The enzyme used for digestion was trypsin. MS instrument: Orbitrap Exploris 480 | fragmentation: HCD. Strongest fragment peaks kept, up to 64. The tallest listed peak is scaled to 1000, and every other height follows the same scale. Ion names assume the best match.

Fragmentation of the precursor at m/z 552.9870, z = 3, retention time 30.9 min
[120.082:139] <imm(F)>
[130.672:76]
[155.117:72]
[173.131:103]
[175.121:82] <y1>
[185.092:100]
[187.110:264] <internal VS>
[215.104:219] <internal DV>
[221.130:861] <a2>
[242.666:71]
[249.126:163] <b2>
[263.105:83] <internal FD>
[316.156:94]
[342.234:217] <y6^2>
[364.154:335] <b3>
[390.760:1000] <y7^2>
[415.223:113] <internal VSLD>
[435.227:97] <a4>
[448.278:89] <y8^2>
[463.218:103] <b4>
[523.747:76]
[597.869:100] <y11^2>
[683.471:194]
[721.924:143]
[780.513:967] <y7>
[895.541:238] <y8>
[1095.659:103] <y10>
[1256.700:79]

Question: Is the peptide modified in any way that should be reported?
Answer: No reportable modification.

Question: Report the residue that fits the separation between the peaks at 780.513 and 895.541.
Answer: Observed difference: 115.028. Matching residue: aspartate (D). Residue mass: 115.027.

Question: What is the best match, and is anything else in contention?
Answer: TFDVVSLDPPALVKR [confident, 99%]

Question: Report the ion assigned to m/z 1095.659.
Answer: What appears at m/z 1095.659 is y10, namely the last 10 residues (SLDPPALVKR), charge 1+.

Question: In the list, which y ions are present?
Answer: y1, y6, y7, y8, y10 and y11.